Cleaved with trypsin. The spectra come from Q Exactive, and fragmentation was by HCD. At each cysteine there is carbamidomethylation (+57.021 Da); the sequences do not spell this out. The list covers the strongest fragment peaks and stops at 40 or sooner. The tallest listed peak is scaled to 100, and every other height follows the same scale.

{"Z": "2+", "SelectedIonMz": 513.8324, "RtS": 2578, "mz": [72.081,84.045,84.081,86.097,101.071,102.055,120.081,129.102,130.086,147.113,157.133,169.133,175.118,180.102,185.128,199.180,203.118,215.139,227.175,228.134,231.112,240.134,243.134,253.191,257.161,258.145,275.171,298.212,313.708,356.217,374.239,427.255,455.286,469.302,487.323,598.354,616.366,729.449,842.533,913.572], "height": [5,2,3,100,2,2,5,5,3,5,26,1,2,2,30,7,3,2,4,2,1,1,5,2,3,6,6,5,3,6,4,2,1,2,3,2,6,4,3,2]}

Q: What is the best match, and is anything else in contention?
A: IALLELVQK (99%)

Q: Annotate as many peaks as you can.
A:
72.081,imm(V)
84.045,imm(E-H2O)
84.081,imm(K-NH3)
86.097,imm(L/I)
101.071,imm(Q)
102.055,imm(E)
129.102,y1-H2O
130.086,y1-NH3
147.113,y1
157.133,a2
185.128,b2
199.180,internal LL-CO
215.139,internal LE-CO
227.175,internal LL
228.134,internal VQ
243.134,internal LE
257.161,y2-H2O
258.145,y2-NH3
275.171,y2
298.212,b3
356.217,internal LLE
374.239,y3
427.255,internal ALLE
455.286,internal LELV
469.302,internal LLEL
487.323,y4
598.354,y5-H2O
616.366,y5
729.449,y6
842.533,y7
913.572,y8

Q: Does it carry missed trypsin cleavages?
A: Count: 0.

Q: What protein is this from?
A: Transposase (VSAL_I0029, B6ENY2), residues 173 to 181; the same sequence is also encoded elsewhere (other genes: 2).

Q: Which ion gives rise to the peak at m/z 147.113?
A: m/z 147.113 is assigned as y1, that is, the last residue (K), charge 1+.

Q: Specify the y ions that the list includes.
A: y1, y2, y3, y4, y5, y6, y7 and y8.